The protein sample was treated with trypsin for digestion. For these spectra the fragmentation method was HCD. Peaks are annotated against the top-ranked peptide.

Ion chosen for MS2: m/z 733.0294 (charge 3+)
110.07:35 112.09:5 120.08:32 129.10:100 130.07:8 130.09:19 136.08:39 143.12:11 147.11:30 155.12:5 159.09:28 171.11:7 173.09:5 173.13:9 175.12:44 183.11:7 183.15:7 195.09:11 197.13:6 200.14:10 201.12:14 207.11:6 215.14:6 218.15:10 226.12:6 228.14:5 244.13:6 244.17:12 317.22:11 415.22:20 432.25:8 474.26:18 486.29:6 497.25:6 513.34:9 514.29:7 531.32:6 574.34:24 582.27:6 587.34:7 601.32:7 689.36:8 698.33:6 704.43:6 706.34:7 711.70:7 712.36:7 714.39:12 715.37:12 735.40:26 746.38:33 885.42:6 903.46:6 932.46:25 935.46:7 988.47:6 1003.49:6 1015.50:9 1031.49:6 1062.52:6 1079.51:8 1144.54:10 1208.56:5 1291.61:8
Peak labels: 175.12 (y1 +R); 574.34 (y5); 689.36 (y6 +D); 746.38 (y7 +G); 932.46 (y8 +W); 1079.51 (y9 +M(ox)); 1208.56 (y10 +E); 935.46 (y16^2); 200.14 (b2 +KA); 714.39 (b7); 1015.50 (y9-CH4SO); 1144.54 (y10-CH4SO); 1291.61 (y11-CH4SO); 903.46 (y16-CH4SO^2); 183.11 (b2-NH3); 1003.49 (b18-NH3^2); 112.09 (immonium R-NH3); 120.08 (immonium F); 159.09 (immonium W)
Peptide call: KAQTAVDKFEM(ox)WGDGLQTR (good)
Mass error: +1.4 ppm | Bond coverage: 10 of 18 | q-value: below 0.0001 | Order not shown by the fragments: K1-A2, T4-D7, K8-F9, G15-T18